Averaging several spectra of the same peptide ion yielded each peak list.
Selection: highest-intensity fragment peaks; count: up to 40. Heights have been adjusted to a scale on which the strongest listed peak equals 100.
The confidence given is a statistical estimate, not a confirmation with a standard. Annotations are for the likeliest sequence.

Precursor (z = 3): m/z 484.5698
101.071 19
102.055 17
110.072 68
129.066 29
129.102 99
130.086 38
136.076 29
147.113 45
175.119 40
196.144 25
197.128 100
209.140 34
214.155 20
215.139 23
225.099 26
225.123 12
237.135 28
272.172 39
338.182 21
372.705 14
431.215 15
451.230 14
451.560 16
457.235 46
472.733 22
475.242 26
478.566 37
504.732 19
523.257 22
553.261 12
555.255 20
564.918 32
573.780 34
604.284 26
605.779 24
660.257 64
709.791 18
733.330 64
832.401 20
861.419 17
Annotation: 175.119 -> y1 +R | 338.182 -> y2 +Y | 475.242 -> y3 +H | 604.284 -> y4 +E | 733.330 -> y5 +E | 861.419 -> y6 +K | 431.215 -> y6^2+ | 504.732 -> y7^2+ +M(ox) | 555.255 -> y8^2+ +T | 605.779 -> y9^2+ +T | 457.235 -> y3-18 | 472.733 -> y7-64^2+ | 523.257 -> y8-64^2+ | 573.780 -> y9-64^2+ | 225.123 -> b2-17 | 101.071 -> a1 | 214.155 -> a2 | 478.566 -> parent-18^3+ | 102.055 -> immonium E | 110.072 -> immonium H | 136.076 -> immonium Y
Proposed peptide: QLTTM(ox)KEEHYR (99%)
Monoisotopic mass: 1450.6875 Da
Order not fixed by the main ion series: Q1-L2

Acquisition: Derived from Escherichia coli. Fragmentation technique: HCD.